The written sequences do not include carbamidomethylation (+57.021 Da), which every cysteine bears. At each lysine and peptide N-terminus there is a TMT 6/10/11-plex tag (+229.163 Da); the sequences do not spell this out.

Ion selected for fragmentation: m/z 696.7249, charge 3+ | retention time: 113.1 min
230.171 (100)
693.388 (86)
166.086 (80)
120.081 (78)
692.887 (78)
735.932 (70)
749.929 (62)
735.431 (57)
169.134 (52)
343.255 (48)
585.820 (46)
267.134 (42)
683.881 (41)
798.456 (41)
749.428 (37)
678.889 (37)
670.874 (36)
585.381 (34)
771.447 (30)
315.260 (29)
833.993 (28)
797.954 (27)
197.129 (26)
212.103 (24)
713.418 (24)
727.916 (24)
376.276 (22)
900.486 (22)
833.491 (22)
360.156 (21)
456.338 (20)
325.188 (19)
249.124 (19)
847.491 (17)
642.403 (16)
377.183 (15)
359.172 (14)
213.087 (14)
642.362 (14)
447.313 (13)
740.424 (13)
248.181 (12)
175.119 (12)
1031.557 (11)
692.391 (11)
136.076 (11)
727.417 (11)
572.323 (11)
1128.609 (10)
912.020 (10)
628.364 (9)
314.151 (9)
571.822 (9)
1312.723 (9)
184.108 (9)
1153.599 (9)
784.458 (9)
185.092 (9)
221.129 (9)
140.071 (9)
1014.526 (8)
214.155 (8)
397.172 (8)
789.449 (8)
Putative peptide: LLEGEENRITIPVQTF
Confidence: near certain
Modified residues: only the fixed ones; Chemical formula: C91[13C]4H155N22[15N]O29; Cleavages seen: 15 of 15; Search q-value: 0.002; From protein: Glial fibrillary acidic protein (Gfap, P03995); Observed mass: 2087.153 Da; Peptide ends: one end was not made by the enzyme; Order not fixed by the main ion series: none
Explained peaks: 166.086: y1 +F, 267.134: y2 +T, 343.255: b1 +L, 456.338: b2 +L, 585.381: b3 +E, 642.403: b4 +G, 771.447: b5 +E, 900.486: b6 +E, 1014.526: b7 +N, 585.820: b8++ +R, 642.362: b9++ +I, 692.887: b10++ +T, 749.428: b11++ +I, 797.954: b12++ +P, 847.491: b13++ +V, 249.124: y2-H2O, 377.183: y3-H2O, 1153.599: b8-NH3, 683.881: b10-H2O++, 740.424: b11-H2O++, 315.260: a1, 169.134: int(PV-CO), 197.129: int(PV), 325.188: int(PVQ), 120.081: Imm-F, 230.171: intact tag, 693.388: b10++ M+1, 749.929: b11++ M+1, 798.456: b12++ M+1

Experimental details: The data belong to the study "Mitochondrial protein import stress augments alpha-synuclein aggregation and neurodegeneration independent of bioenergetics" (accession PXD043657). The sample was taken from Mus musculus. Digestion protease: trypsin. Measured on Orbitrap Fusion Lumos.